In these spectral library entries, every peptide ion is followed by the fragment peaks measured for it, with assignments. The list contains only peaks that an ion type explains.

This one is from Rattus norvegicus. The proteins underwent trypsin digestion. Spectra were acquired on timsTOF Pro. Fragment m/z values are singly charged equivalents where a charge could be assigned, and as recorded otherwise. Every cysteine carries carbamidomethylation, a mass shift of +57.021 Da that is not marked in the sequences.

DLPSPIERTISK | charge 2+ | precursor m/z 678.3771
(234.144 1) <y2> | (326.171 1) <b3>
(604.375 2) <y5> | (926.531 1) <y8-17>
(943.555 24) <y8> | (1030.587 7) <y9>
(1109.624 7) <y10-18> | (1127.638 83) <y10>
(1223.708 1) <y11-17> | (1240.723 10) <y11>
(1355.747 100) <prec>
Chance of being right: 99%